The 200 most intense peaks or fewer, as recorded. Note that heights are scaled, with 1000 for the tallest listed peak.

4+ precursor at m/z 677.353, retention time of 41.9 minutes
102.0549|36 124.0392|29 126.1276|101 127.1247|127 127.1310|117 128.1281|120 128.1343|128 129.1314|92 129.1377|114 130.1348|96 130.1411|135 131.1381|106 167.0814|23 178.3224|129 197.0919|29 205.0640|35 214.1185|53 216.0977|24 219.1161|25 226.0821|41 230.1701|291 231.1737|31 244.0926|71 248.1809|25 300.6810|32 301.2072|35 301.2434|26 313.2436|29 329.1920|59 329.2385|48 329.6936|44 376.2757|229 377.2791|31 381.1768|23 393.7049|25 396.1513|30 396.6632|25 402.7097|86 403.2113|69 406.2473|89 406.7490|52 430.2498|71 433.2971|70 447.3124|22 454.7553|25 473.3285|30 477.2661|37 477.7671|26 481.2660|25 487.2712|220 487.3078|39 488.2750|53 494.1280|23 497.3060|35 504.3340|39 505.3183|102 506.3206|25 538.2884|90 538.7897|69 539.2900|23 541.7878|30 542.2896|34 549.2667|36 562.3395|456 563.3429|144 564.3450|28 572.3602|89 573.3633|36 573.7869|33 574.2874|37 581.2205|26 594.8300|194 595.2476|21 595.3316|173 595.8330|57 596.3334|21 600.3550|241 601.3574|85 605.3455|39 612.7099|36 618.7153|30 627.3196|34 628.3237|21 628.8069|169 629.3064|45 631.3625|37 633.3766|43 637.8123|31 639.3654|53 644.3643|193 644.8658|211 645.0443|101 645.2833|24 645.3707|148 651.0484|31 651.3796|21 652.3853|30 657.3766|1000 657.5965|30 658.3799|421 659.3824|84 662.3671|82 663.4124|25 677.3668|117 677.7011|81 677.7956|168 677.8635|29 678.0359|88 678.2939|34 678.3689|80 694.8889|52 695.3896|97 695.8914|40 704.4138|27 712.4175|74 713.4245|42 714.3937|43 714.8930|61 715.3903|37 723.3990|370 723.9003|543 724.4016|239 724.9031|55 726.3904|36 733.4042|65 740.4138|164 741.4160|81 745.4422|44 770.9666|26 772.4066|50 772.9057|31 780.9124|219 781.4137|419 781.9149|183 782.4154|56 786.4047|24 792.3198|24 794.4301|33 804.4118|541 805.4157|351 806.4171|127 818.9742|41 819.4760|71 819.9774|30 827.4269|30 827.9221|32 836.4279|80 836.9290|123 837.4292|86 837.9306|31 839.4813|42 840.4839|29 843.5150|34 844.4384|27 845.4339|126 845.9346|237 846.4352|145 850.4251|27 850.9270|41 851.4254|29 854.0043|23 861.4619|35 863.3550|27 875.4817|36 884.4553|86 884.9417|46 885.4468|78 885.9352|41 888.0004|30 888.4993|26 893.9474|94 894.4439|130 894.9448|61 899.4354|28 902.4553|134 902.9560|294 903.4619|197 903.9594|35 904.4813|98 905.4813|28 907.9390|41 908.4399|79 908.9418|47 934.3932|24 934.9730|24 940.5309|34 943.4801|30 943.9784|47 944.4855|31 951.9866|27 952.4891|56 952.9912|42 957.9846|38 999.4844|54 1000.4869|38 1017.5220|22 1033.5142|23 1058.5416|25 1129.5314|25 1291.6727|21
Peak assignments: immonium E at 102.05, tag reporter at 126.13, tag reporter at 127.12, tag reporter at 127.13, tag reporter at 128.13, tag reporter at 128.13, tag reporter at 129.13, tag reporter at 129.14, tag reporter at 130.13, tag reporter at 130.14, tag reporter at 131.14, internal GM[Oxidation] at 205.06, internal VN at 214.12, internal NE-CO at 216.10, internal NE-H2O at 226.08, intact tag at 230.17, intact tag isotope at 231.17, internal NE at 244.09, b1 at 301.21, y1 at 376.28, y1 isotope at 377.28, b2 at 430.25, y6++ at 481.27, b3 at 487.27, y2-H2O at 487.31, b3 isotope at 488.28, y2 at 505.32, y2 isotope at 506.32, y7++ at 538.29, y7++ isotope at 538.79, y7++ 2nd isotope at 539.29, y3 at 562.34, y3 isotope at 563.34, y3 2nd isotope at 564.35, a4 at 572.36, a4 isotope at 573.36, y8++ at 594.83, y8++ isotope at 595.33, y8++ 2nd isotope at 595.83, y8++ 3rd isotope at 596.33, b4 at 600.36, b4 isotope at 601.36, b5-H2O at 639.37, y9++ at 644.36, y9++ isotope at 644.87, y9++ 2nd isotope at 645.37, b5 at 657.38, b5 isotope at 658.38, b5 2nd isotope at 659.38, y10++ at 694.89, y11-H2O++ at 714.39, y11-H2O++ isotope at 714.89, y11-H2O++ 2nd isotope at 715.39, y11++ at 723.40, y11++ isotope at 723.90, y11++ 2nd isotope at 724.40, y11++ 3rd isotope at 724.90, b6-CH4SO at 740.41, b6-CH4SO isotope at 741.42, y12-NH3++ at 772.41, y12-NH3++ isotope at 772.91, y12++ at 780.91, b6-H2O at 786.40, b6 at 804.41, b6 isotope at 805.42, b6 2nd isotope at 806.42, y13-H2O++ at 836.43, y13-H2O++ isotope at 836.93, y13-H2O++ 2nd isotope at 837.43, y13-H2O++ 3rd isotope at 837.93, b7-CH4SO at 839.48, b7-CH4SO isotope at 840.48, y13++ at 845.43, y13++ isotope at 845.93, y13++ 2nd isotope at 846.44, y14-NH3++ at 893.95, y14-NH3++ isotope at 894.44, y14-NH3++ 2nd isotope at 894.94, y14++ at 902.46, y15-NH3++ at 943.48, y15-NH3++ isotope at 943.98, y15-NH3++ 2nd isotope at 944.49, y15++ at 951.99, y15++ isotope at 952.49, y15++ 2nd isotope at 952.99, b8 at 1017.52, y7-NH3 at 1058.54, b9-NH3 at 1129.53
Call: [TMT6plex]-AEGLGM[Oxidation]VNEDGTVINRQN[Deamidated]GEK[TMT6plex], likely; alternatively [TMT6plex]-AEGLGM[Oxidation]VNEDGTVINRQ[Deamidated]NGEK[TMT6plex], long shot
Positional isomers that this scan does not fully resolve.
Protein: Ryanodine receptor 1 (Ryr1, E9PZQ0); Location: 3856-3876; Species: Mus musculus

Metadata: The sample was obtained from Mus musculus. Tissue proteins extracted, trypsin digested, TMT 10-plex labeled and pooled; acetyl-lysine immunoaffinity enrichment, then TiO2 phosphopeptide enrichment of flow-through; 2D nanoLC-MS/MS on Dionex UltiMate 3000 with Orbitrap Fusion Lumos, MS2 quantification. Sample details: strain: C57BL/6J; material: quadriceps muscle; extract: TiO2 phosphopeptide enrichment (acetyl-lysine flow-through); sex: male; mixed groups: young, aged, aged + Corylin, pooled reference. enzyme=trypsin. The instrument used was Orbitrap Fusion Lumos.